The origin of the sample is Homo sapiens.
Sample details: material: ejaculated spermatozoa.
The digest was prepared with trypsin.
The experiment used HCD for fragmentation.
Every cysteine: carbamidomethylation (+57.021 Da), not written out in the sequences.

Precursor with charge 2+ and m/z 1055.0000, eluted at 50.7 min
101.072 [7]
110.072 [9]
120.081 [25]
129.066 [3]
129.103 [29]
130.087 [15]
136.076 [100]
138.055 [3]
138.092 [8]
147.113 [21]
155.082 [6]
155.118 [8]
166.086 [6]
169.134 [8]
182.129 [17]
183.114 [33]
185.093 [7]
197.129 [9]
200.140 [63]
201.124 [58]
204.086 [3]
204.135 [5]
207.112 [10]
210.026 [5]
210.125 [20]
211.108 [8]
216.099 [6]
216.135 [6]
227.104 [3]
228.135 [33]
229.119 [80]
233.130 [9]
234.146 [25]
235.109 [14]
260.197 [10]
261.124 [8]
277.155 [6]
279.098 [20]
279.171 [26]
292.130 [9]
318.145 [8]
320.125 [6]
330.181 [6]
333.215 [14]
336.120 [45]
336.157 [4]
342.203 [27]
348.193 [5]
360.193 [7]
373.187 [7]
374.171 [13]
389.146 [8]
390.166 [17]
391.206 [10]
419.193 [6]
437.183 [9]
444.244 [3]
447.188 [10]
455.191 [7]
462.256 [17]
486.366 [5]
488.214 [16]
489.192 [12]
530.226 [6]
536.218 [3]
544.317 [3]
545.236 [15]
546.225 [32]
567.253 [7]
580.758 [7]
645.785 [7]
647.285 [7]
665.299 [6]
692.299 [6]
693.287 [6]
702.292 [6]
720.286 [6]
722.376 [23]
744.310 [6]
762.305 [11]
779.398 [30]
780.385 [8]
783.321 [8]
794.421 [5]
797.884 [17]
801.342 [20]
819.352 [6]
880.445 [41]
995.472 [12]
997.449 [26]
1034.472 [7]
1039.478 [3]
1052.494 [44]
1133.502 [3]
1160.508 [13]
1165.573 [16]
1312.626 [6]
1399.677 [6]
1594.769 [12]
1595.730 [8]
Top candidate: QVYDGFSFIGN(deam)TGPYEVSK (99%)
Bonds covered: 12 of 18
Source protein: Translin-associated protein X (TSNAX, Q99598)
Protein positions: 223-241
Taxon: Homo sapiens
Residues the ladder does not order: Q1-V2, Y3-F6, S7-F8, P14-Y15
Labelled peaks: 101.07: a1, 120.08: F immonium, 129.10: y1-H2O, 130.09: y1-NH3, 136.08: Y immonium, 147.11: y1, 155.08: internal-GP, 200.14: a2, 201.12: internal-EV-CO, 207.11: internal-FS-CO, 210.13: b2-H2O, 211.11: b2-NH3, 216.14: y2-H2O, 228.14: b2, 229.12: internal-EV, 233.13: internal-PY-CO, 234.15: y2, 235.11: internal-FS, 261.12: internal-PY, 279.10: internal-YD, 292.13: internal-GFS, 318.15: internal-GPY, 320.13: internal-DGF, 330.18: internal-SFI-H2O, 333.22: y3, 336.12: internal-YDG, 348.19: internal-SFI, 373.19: b3-H2O, 374.17: b3-NH3, 390.17: internal-PYE, 419.19: internal-TGPY, 444.24: y4-H2O, 447.19: internal-GPYE, 462.26: y4, 488.21: b4-H2O, 545.24: b5-H2O, 546.23: b5-NH3, 692.30: b6-H2O, 693.29: b6-NH3, 722.38: y6, 779.40: y7, 880.45: y8, 995.47: y9, 1034.47: y10-H2O, 1052.49: y10, 1165.57: y11, 1399.68: y13